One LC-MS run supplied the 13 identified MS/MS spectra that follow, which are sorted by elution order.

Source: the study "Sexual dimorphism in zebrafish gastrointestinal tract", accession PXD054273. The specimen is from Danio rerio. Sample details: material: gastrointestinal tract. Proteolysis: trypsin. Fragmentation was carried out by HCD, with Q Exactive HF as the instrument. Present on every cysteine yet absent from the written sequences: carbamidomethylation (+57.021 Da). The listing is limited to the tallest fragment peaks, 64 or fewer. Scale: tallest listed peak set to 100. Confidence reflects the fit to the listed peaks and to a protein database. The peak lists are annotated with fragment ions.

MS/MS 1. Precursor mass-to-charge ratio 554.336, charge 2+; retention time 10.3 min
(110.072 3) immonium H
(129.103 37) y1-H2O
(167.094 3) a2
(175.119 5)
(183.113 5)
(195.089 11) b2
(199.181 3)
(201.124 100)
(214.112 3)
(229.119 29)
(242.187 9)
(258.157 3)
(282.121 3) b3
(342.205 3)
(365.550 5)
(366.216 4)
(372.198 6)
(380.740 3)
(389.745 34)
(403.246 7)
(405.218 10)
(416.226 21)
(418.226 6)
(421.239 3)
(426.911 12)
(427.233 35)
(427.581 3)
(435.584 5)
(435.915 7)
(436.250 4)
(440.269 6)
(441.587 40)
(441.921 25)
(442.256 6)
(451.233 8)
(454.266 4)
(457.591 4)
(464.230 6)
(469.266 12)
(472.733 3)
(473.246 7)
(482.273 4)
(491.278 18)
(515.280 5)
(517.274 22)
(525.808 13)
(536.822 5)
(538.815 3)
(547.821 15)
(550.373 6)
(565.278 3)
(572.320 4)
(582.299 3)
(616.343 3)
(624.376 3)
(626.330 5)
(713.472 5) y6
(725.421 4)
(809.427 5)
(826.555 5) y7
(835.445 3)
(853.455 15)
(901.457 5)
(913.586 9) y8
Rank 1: GHSITVIRPK
Assignment confidence: strong, 85%
Bonds covered: 3 of 9; Observed mass: 1106.657 Da

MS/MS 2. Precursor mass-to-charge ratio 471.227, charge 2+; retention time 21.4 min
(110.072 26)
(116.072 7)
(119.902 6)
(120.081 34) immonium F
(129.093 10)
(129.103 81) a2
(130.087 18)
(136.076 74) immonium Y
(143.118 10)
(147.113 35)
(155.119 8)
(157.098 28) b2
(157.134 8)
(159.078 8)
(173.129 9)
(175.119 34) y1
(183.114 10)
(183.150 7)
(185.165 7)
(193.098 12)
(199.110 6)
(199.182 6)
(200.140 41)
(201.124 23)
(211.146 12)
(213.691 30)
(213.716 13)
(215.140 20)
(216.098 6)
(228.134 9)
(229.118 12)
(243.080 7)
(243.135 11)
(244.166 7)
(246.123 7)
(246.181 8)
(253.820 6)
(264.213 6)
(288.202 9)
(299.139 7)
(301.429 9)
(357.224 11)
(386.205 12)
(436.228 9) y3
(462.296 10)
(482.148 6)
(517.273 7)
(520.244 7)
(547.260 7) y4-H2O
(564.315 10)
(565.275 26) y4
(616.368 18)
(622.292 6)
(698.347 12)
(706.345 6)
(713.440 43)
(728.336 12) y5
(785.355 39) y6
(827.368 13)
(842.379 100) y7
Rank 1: VGGYENFR
Assignment confidence: very strong, 99%
Bonds covered: 6 of 7; Observed mass: 940.439 Da

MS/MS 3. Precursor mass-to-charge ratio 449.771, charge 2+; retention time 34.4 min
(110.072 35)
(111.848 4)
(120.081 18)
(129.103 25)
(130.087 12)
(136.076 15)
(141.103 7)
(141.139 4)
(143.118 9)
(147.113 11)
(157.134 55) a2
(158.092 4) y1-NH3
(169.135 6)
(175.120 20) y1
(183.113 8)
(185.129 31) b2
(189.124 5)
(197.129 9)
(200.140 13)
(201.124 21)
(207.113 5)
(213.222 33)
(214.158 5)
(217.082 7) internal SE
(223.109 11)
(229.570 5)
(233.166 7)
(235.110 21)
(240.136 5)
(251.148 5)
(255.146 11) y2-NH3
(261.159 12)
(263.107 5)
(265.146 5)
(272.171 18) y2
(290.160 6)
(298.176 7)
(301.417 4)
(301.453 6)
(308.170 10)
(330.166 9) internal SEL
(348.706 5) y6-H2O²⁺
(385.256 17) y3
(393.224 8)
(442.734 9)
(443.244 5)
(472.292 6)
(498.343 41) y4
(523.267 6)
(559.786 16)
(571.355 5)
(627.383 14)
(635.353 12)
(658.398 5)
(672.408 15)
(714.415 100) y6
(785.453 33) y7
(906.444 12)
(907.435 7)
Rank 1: LASELLPR
Assignment confidence: very strong, 99%
Bonds covered: 6 of 7; Observed mass: 897.527 Da

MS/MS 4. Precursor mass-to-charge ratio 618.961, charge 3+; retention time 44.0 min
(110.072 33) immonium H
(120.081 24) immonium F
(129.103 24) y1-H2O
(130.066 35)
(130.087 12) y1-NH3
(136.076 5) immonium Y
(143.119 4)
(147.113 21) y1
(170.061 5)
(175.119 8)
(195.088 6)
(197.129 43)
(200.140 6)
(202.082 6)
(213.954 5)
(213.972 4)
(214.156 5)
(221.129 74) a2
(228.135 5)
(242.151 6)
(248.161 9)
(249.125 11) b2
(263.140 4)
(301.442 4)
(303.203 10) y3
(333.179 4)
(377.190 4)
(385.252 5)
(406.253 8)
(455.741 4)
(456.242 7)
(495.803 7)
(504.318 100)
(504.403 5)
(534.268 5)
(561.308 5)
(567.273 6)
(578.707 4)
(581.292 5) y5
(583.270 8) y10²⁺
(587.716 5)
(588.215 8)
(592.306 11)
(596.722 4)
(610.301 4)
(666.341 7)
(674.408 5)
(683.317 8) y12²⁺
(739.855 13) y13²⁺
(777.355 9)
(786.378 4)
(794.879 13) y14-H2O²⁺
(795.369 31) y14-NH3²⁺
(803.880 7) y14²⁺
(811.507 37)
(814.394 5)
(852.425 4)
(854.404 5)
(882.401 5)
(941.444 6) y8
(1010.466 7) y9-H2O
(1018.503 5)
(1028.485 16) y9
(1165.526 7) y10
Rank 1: TFQIEAHSTCVYDGVK
Assignment confidence: very strong, 99%
Bonds covered: 9 of 15; Observed mass: 1853.861 Da

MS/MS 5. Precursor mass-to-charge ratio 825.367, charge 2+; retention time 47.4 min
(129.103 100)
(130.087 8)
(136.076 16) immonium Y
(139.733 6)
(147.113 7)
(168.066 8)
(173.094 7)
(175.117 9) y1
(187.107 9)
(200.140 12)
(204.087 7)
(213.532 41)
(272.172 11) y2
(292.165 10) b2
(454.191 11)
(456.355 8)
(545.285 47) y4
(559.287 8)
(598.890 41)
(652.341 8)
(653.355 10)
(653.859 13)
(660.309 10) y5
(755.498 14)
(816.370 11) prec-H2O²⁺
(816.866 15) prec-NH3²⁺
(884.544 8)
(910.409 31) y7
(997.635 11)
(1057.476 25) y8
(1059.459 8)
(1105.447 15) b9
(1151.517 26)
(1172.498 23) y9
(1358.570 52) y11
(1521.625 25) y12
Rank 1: KYGEDFSYDLCPR
Assignment confidence: very strong, 99%
Bonds covered: 9 of 12; Observed mass: 1648.719 Da

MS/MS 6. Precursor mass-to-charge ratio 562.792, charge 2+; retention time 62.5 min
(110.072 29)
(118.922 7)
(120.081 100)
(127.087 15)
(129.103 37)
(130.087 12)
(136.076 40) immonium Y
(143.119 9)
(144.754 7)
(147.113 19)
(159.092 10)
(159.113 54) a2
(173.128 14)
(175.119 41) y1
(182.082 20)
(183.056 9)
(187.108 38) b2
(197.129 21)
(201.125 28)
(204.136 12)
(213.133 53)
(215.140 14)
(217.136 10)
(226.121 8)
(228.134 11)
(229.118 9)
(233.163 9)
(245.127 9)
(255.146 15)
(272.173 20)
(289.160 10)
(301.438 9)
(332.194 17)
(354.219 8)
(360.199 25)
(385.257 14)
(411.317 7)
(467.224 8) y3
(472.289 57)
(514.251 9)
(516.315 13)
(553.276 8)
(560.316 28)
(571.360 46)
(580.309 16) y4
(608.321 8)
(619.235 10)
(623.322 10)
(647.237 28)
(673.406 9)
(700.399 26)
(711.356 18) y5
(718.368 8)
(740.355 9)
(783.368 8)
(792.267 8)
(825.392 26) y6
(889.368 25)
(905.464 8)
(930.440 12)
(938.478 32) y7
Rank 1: SVLNMIYER
Assignment confidence: very strong, 99%
Bonds covered: 6 of 8; Observed mass: 1123.569 Da

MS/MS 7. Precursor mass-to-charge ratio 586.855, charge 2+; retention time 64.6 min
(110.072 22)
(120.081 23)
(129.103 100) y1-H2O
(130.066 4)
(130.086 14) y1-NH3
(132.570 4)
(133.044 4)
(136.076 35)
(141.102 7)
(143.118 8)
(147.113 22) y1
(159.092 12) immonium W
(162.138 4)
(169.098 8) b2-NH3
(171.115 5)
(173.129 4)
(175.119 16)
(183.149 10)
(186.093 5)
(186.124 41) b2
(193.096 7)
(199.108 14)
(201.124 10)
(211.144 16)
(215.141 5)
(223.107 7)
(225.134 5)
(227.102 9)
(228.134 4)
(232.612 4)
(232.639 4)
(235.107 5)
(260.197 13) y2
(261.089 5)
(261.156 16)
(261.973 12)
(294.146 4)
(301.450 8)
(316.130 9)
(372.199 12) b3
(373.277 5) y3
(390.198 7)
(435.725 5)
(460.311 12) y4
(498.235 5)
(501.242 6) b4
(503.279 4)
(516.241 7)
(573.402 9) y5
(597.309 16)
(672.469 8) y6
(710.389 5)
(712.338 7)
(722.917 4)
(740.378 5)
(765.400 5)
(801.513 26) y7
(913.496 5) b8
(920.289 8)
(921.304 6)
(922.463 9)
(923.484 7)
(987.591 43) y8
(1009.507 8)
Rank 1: GKWEVISILK
Assignment confidence: very strong, 99%
Bonds covered: 8 of 9; Observed mass: 1171.695 Da

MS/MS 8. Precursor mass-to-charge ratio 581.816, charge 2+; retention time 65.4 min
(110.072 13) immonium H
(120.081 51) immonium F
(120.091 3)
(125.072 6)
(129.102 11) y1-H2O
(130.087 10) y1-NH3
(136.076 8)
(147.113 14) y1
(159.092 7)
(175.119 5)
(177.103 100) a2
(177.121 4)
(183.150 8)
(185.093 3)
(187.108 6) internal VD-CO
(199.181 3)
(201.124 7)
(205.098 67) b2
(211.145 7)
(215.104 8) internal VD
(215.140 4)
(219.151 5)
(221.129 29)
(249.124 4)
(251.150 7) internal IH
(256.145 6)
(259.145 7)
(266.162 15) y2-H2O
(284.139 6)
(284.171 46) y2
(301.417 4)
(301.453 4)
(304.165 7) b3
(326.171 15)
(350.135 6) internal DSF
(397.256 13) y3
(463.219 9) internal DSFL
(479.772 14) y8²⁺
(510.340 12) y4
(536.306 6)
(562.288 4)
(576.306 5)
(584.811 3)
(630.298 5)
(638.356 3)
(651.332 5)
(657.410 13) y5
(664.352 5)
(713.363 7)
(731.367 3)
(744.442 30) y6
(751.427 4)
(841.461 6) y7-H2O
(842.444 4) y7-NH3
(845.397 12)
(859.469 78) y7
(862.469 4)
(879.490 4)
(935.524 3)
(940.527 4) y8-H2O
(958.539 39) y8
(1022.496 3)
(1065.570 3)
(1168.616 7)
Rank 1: GFVDSFLIHK
Assignment confidence: very strong, 99%
Bonds covered: 8 of 9; Observed mass: 1161.617 Da

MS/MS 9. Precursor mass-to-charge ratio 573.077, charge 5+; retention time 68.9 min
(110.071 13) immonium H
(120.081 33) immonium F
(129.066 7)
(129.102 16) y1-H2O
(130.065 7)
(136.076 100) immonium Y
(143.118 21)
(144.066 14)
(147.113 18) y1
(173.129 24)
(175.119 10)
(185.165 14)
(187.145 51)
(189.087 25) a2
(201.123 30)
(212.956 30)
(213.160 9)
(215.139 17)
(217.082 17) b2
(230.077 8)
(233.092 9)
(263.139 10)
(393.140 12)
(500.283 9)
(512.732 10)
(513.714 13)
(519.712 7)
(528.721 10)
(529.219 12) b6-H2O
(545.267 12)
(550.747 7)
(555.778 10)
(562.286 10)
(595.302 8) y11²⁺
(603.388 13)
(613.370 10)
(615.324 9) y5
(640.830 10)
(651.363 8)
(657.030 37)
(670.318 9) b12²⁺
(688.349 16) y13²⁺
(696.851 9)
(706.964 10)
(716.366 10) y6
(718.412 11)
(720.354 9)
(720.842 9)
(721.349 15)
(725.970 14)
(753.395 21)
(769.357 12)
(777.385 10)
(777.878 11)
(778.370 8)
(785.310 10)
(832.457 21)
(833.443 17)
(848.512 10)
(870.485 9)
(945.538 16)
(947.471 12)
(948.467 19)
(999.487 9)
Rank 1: DTVSSGNHIHYQFSVTDGSLTMHVTK
Assignment confidence: strong, 90%
Bonds covered: 7 of 25; Observed mass: 2860.349 Da

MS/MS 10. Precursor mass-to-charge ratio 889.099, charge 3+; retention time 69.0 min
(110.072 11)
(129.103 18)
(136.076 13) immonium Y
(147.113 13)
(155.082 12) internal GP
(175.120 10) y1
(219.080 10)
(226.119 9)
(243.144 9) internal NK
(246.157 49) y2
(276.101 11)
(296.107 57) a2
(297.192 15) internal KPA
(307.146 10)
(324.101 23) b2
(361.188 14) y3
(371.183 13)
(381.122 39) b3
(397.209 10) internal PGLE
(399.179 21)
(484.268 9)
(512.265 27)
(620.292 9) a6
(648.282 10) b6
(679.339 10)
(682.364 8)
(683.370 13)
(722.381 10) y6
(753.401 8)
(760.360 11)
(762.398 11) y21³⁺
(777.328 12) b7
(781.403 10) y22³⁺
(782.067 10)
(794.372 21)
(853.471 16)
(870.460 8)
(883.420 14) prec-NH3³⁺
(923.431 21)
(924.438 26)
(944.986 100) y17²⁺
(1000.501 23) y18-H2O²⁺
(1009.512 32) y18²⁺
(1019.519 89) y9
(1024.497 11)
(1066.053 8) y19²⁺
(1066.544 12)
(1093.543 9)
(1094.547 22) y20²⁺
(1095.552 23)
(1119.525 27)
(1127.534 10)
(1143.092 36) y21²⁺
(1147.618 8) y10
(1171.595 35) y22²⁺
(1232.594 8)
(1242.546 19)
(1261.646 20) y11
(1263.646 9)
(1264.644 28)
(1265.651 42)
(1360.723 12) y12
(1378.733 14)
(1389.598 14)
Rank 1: CYGPGLEPTGCIVNKPAEFTIDAR
Assignment confidence: very strong, 99%
Bonds covered: 14 of 23; Observed mass: 2664.275 Da
Probable co-eluting peptide: GFGHIGIAVPDVYAACK, 2+, precursor 887.95. Ions: y1 at 147.113, y2 at 307.146, b4 at 399.179, b5 at 512.265, b8 at 753.401, y8 at 923.431, y10 at 1093.543, y12 at 1263.646

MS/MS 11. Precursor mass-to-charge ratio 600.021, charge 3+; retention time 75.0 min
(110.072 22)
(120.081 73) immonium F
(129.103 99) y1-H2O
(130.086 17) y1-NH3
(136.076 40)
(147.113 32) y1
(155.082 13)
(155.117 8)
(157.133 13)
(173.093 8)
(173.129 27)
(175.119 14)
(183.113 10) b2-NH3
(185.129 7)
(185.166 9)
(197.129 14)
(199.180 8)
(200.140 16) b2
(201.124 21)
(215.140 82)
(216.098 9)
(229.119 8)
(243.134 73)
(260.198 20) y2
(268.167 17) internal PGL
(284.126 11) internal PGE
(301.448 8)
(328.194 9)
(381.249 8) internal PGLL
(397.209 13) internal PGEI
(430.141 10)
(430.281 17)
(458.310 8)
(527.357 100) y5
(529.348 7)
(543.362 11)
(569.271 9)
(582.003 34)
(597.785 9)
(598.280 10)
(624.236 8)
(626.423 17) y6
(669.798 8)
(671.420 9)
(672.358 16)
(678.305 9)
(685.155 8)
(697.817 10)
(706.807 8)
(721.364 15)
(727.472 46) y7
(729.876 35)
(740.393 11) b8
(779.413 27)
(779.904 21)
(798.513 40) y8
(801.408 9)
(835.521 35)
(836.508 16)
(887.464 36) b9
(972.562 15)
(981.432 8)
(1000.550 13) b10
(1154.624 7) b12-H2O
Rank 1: AKPGEISGFLATVPGLLK
Assignment confidence: very strong, 99%
Bonds covered: 9 of 17; Observed mass: 1797.041 Da

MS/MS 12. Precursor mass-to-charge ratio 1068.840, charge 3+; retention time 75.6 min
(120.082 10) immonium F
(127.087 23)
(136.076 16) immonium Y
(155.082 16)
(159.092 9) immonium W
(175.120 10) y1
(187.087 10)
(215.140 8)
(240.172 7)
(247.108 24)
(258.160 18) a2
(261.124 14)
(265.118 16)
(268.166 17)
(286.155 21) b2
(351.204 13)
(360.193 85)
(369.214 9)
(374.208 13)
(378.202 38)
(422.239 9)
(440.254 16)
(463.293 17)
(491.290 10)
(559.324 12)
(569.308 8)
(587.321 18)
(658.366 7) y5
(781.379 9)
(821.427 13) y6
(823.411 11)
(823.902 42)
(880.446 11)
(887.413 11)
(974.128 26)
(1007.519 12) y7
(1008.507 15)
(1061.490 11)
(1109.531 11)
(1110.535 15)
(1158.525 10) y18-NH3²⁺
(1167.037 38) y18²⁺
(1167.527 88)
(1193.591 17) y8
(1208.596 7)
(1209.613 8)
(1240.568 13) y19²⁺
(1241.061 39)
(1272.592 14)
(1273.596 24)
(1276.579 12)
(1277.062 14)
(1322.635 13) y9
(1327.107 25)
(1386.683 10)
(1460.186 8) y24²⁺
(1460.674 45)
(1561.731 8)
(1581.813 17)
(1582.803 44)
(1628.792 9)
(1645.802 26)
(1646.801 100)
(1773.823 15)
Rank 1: VWPGLTAFPDFSNPDTHEWWYQNLQR
Assignment confidence: strong, 90%
Bonds covered: 9 of 25; Observed mass: 3203.498 Da
Probable co-eluting peptide: YTLLPYLYTLM[Oxidation]YEAHTK, 2+, precursor 1068.54. Ions: b2 at 265.118, b3 at 378.202, b4 at 491.290, y9 at 1109.531, y10 at 1272.592, y13 at 1645.802

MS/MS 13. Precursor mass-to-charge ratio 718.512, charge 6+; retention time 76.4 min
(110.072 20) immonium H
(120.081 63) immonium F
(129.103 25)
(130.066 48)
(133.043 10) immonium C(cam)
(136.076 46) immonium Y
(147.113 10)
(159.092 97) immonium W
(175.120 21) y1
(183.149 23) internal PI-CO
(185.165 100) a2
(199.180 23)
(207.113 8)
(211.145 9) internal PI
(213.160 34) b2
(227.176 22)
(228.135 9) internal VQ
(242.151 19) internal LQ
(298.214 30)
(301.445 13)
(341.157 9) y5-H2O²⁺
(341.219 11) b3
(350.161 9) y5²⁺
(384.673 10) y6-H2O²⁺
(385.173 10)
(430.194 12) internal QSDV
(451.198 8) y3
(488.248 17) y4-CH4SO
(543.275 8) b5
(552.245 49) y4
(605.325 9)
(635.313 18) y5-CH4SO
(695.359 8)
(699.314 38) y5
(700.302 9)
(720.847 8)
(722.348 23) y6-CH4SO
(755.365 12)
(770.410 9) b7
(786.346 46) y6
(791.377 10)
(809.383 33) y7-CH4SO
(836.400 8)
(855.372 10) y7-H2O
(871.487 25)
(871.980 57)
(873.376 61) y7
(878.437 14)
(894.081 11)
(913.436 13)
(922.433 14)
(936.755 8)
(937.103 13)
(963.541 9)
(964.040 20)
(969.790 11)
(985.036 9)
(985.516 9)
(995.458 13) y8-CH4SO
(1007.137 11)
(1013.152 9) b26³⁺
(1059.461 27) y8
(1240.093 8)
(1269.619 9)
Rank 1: VLQSDVQYCVLNHHGFITAYNTHTHTPIWSSFTM[Oxidation]ER
Assignment confidence: strong, 90%
Bonds covered: 12 of 35; Observed mass: 4305.028 Da